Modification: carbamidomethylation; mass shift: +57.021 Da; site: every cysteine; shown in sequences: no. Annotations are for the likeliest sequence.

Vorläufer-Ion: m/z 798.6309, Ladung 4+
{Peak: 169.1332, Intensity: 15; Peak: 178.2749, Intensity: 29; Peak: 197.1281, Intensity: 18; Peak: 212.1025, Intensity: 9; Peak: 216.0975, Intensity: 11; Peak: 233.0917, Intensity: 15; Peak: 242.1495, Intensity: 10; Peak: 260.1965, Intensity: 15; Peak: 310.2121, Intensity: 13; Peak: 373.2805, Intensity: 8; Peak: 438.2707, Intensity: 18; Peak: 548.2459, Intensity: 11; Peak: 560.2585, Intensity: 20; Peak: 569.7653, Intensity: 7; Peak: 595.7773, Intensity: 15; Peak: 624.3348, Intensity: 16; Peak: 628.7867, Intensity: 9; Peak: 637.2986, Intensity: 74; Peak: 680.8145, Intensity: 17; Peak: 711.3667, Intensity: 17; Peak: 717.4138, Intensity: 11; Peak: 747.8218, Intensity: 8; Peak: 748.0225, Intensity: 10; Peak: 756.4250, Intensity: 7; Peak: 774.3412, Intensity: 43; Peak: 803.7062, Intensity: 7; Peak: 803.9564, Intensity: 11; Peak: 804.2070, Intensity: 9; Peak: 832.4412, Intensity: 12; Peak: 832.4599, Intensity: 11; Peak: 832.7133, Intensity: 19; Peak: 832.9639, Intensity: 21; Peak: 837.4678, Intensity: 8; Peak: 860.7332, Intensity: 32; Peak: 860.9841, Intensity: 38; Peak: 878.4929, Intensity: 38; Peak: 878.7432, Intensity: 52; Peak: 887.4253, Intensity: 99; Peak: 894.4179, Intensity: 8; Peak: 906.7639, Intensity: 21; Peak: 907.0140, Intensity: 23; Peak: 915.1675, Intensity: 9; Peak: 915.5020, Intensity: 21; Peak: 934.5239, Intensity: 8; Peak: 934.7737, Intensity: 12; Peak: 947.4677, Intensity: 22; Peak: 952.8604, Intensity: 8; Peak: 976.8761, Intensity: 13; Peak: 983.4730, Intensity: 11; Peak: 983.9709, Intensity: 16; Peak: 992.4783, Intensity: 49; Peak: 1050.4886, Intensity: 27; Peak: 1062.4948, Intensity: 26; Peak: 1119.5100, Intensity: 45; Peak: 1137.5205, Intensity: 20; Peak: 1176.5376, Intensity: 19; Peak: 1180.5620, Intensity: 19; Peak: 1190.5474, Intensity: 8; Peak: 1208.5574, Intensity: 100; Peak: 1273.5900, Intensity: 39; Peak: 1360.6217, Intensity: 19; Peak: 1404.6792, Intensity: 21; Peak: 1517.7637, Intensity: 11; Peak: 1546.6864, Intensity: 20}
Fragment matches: 260.1965 (y2 +IK), 373.2805 (y3 +I), 717.4138 (y6 +NTE), 832.4412 (y7 +D), 947.4677 (y8 +D), 1062.4948 (y9 +D), 1176.5376 (y10 +N), 1273.5900 (y11 +P), 637.2986 (y11^2+), 1360.6217 (y12 +S), 680.8145 (y12^2+), 1546.6864 (y14 +GE), 894.4179 (y16^2+ +LQ), 992.4783 (y18^2+ +PV), 548.2459 (b4), 774.3412 (b6 +PE), 887.4253 (b7 +I), 1050.4886 (b8 +Y), 1137.5205 (b9 +S), 1208.5574 (b10 +A), 1404.6792 (b12 +PV), 1517.7637 (b13 +L), 628.7867 (y11-NH3^2+), 983.4730 (y18-H2O^2+), 983.9709 (y18-NH3^2+), 1119.5100 (b9-H2O), 560.2585 (b9-H2O^2+), 1190.5474 (b10-H2O), 595.7773 (b10-H2O^2+), 1180.5620 (a10), 169.1332 (internal-PV-CO), 197.1281 (internal-PV), 212.1025 (internal-PN), 216.0975 (internal-NT), 242.1495 (internal-LQ), 310.2121 (internal-PVL), 438.2707 (internal-PVLQ), 624.3348 (internal-PVLQGE)
Interpretation: (ac)-SFDRPEIYSAPVLQGESPNDDDNTEIIK
Confidence: confident, 99%
PTMs: acetylation on the N-terminus
Formula: C138H211N35O52
Precursor mass error: +0.1 ppm
Explained intensity: 67%
Bond coverage: 18 of 27
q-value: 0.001
Protein's organism: Saccharomyces cerevisiae
Stretches of unproven order: S1-R4, P5-E6, P11-V12, G15-E16, N23-E25, I27-K28

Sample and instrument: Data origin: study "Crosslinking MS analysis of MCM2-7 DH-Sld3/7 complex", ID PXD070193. Sample from Saccharomyces cerevisiae. Conditions of this sample: run type: fraction series; material: purified MCM2-7 double hexamer-Sld3/Sld7 protein complex; treatment: BS3 crosslinking; dose: 5 mM BS3; extract: tryptic peptides, size exclusion enriched crosslinked peptides; fraction: SEC fraction 6. Enzymatic digestion was performed using trypsin. The experiment used Orbitrap Fusion Lumos as its mass spectrometer.